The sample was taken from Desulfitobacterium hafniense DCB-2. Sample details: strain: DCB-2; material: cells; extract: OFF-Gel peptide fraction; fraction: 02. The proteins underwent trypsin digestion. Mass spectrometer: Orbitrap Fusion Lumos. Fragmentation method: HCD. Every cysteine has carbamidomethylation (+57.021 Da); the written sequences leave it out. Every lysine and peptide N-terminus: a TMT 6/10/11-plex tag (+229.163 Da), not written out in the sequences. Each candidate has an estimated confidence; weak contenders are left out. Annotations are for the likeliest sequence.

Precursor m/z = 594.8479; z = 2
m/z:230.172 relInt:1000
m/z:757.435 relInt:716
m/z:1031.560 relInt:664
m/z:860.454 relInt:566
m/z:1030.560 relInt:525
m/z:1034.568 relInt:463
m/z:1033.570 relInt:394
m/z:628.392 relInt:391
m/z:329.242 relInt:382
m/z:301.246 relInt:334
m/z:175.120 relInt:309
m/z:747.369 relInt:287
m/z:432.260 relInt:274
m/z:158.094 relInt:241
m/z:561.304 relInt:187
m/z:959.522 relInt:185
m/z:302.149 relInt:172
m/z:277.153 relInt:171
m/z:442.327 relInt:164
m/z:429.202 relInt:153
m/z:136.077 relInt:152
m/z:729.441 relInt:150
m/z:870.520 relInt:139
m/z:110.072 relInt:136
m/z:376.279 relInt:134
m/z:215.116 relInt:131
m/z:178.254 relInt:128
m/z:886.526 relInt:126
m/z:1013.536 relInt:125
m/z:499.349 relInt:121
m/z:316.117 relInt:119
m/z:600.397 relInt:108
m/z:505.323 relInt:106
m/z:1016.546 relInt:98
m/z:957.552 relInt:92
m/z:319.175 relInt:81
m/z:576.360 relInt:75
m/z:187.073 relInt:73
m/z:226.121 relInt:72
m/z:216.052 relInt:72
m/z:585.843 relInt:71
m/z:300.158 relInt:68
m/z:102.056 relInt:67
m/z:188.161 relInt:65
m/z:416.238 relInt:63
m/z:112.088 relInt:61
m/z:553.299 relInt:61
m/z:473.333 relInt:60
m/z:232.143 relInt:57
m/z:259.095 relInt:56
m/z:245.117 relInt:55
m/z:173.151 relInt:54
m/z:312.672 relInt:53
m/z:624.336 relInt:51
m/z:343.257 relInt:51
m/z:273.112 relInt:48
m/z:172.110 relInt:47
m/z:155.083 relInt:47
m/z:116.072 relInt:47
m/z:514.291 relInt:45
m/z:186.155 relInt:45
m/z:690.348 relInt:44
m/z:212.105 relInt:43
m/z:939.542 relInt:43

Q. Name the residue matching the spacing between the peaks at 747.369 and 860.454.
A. The gap comes to 113.085. The residue that fits is leucine or isoleucine (L/I), residue mass 113.084.

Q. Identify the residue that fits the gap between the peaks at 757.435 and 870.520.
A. The separation is 113.085, consistent with leucine or isoleucine (L/I) at residue mass 113.084.

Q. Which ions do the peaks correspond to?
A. 230.172 whole tag; 757.435 b5; 860.454 y8; 628.392 b4; 329.242 b1; 301.246 a1; 175.120 y1; 747.369 y7; 432.260 y4; 158.094 y1-17; 561.304 y5; 302.149 y3-17; 442.327 b2; 429.202 internal LGEE; 729.441 a5; 870.520 b6; 215.116 y2-17; 499.349 b3; 316.117 internal GEE; 600.397 a4; 957.552 b7; 319.175 y3; 187.073 internal GE; 585.843 parent-18(2+); 300.158 internal LGE; 102.056 E immonium; 112.088 R-17 immonium; 232.143 y2; 259.095 internal EE; 690.348 y6; 939.542 b7-18

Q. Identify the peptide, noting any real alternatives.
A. {"VLGEEISGR": "99%"}